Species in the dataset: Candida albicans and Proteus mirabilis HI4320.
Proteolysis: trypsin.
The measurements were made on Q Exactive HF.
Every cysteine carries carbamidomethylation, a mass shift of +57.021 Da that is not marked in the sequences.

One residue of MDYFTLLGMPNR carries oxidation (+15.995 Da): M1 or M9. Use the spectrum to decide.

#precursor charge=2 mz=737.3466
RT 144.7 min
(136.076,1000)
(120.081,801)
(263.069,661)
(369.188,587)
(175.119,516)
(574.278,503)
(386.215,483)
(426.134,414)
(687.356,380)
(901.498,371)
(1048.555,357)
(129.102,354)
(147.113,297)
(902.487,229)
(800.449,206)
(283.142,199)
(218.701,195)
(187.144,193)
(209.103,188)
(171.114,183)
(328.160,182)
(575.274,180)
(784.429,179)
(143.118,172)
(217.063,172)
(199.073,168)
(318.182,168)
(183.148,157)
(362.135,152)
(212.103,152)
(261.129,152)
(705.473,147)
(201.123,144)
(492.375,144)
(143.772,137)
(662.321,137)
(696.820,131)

Ion evidence (b2 at 263.069, b3 at 426.134 and y5 at 574.278) fits M1, not M9. The site of modification is M1; the peptide is M(+15.99)DYFTLLGMPNR.

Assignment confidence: 99%
Fragment matches:
* 136.08 = imm. Y
* 120.08 = imm. F
* 263.07 = b2
* 369.19 = y3-17
* 175.12 = y1
* 574.28 = y5
* 386.22 = y3
* 426.13 = b3
* 687.36 = y6
* 901.50 = y8
* 1048.56 = y9
* 800.45 = y7
* 171.11 = internal LG
* 143.12 = internal LG-28
* 199.07 = b2-64
* 362.14 = b3-64
* 212.10 = internal PN